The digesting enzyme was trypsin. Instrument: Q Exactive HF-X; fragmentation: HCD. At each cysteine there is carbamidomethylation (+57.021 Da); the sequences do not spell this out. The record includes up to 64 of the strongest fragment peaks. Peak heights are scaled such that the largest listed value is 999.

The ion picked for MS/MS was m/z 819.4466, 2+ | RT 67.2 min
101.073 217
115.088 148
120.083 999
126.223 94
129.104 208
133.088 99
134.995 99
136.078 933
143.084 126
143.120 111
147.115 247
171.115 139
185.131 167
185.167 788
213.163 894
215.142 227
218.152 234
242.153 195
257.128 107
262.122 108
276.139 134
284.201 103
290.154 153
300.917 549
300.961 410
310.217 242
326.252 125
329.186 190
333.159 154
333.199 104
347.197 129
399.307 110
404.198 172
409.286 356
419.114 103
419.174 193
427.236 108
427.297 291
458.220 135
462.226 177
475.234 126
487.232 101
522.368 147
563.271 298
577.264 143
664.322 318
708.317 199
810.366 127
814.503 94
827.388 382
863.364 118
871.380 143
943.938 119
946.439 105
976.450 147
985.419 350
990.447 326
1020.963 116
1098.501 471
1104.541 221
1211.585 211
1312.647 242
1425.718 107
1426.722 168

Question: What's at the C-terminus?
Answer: Lysine (K)

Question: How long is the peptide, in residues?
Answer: It contains 13 residues.

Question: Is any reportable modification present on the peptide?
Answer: Negative.

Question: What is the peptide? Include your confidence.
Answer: LVLTIINYMEDWK (prob. 0.99)

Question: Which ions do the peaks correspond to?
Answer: {"136.078": "Imm-Y", "213.163": "b2+", "185.167": "a2+", "1098.501": "y8+", "409.286": "b4-H2O+", "985.419": "y7+", "427.297": "b4+", "147.115": "y1+", "1312.647": "y10+", "1211.585": "y9+", "129.104": "y1-H2O+", "708.317": "y5+", "1426.722": "y11+ 13C", "522.368": "b5-H2O+", "577.264": "y4+", "871.380": "y6+", "326.252": "b3+", "1425.718": "y11+", "333.199": "y2+"}

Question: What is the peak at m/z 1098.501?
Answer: Peak m/z 1098.501 -> y8+: the last 8 residues (INYMEDWK), charge 1+.

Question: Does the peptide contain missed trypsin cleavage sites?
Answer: Zero.

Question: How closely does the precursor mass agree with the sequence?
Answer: We calculate m/z 819.4340, so the error is +15.4 ppm.

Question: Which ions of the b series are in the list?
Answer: b2, b3 and b4.